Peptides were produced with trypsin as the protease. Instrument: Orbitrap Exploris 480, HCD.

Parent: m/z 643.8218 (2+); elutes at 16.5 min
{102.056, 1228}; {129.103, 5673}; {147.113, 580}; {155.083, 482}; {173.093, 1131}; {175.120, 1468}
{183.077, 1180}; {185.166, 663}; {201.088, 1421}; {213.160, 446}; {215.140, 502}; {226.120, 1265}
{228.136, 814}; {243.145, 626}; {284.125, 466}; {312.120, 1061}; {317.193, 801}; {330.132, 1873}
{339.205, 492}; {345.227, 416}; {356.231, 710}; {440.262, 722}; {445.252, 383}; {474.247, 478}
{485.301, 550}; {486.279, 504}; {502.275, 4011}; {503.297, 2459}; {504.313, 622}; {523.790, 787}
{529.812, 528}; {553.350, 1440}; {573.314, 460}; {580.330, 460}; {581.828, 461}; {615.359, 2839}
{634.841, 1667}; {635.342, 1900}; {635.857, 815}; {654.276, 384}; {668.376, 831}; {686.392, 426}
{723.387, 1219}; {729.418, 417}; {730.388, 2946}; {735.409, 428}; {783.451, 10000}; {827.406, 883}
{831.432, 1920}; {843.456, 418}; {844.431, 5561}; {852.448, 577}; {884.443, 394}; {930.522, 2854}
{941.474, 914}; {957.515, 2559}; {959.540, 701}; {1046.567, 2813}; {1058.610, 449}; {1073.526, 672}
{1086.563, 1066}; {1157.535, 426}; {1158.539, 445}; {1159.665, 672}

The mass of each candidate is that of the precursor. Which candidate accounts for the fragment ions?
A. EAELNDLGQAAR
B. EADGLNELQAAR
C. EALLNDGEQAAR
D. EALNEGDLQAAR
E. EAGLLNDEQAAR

The answer is A.

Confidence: high
Fragment matches:
a1	102.056
a2	173.093
y1	175.120
b2-H2O	183.077
b2	201.088
b3-H2O	312.120
y3	317.193
b3	330.132
y4	445.252
y5	502.275
y6	615.359
b6-H2O	654.276
y7	730.388
y8-NH3	827.406
y8	844.431
y9	957.515
y10	1086.563
Probably mixed in: LNKFPLVQNGR, charge 2, m/z 643.37; its peaks: b2 228.136, b3 356.231, y4 474.247, b4 503.297, y5 573.314, y7 783.451, y8 930.522, y9 1058.610